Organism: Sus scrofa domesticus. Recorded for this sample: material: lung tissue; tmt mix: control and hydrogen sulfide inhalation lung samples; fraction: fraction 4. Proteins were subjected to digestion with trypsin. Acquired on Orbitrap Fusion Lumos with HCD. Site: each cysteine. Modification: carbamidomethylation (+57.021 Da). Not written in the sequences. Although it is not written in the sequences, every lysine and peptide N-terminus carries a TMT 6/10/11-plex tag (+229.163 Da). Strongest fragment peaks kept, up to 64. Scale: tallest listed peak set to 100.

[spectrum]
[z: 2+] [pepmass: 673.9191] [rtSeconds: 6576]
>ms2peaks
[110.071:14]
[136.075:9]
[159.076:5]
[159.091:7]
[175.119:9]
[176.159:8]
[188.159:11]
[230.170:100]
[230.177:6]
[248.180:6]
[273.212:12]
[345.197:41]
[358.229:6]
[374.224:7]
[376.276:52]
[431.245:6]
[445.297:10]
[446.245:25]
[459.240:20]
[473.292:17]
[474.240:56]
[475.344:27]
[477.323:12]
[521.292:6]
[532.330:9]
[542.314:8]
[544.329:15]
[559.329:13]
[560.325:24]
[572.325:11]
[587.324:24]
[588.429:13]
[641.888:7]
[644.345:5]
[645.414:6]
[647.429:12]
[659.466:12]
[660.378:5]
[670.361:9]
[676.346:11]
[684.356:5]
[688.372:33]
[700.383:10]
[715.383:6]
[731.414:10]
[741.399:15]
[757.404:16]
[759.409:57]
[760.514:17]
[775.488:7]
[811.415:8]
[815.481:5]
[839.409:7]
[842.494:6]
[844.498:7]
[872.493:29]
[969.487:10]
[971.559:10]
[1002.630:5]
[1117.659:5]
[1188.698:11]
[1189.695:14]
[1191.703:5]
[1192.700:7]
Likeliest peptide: DEITAIVK, probability 99%
Calculated mass: 1345.8223 Da
Mass error: +1.0 ppm
Cleavages seen: 7 of 7
Observed mass: 1345.824 Da
Order not fixed by the main ion series: none
Ions assigned: 230.170 intact tag | 759.409 b5 | 474.240 b2 | 376.276 y1 | 345.197 b1 | 688.372 b4 | 872.493 b6 | 475.344 y2 | 446.245 a2 | 587.324 b3 | 760.514 y5 | 741.399 b5-H2O | 588.429 y3 | 559.329 a3 | 659.466 y4 | 971.559 b7 | 731.414 a5 | 670.361 b4-H2O | 844.498 a6 | 660.378 a4